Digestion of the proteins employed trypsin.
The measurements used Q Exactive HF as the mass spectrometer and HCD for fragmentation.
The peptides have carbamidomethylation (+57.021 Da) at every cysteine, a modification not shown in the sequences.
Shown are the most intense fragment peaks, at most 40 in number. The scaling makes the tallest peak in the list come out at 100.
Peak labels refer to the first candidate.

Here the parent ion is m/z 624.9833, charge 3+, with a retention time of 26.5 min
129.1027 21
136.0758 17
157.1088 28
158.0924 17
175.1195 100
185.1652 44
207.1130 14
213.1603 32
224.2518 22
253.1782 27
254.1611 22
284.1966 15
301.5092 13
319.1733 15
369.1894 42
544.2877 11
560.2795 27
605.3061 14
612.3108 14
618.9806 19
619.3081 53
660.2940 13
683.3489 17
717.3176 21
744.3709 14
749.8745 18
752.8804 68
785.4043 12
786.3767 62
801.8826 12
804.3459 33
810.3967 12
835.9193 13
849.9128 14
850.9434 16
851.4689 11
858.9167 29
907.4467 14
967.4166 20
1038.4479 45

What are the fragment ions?
175.1195 -> y(1) | 752.8804 -> y(14)^2+ | 786.3767 -> y(7) | 619.3081 -> prec-17^3+ | 369.1894 -> b(3) | 858.9167 -> y(16)^2+ | 157.1088 -> y(1)-18 | 560.2795 -> y(5) | 254.1611 -> b(2) | 618.9806 -> prec-18^3+ | 749.8745 -> b(14)^2+ | 158.0924 -> y(1)-17 | 683.3489 -> b(7) | 849.9128 -> b(16)^2+ | 744.3709 -> y(14)-17^2+ | 612.3108 -> b(6) | 810.3967 -> y(15)^2+ | 801.8826 -> y(15)-17^2+ | 544.2877 -> b(10)^2+

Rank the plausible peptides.
RPDGSVATFRPEANAER (0.99)

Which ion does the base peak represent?
The ion y(1) gives the peak at m/z 175.1195; it corresponds to the last residue (R), charge 1+.

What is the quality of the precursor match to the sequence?
m/z calculated: 624.9819. Resulting error: +2.3 ppm.

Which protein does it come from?
branched-chain-amino-acid transaminase (OGH68_26125, A0ABY6IF85), residues 83 to 99.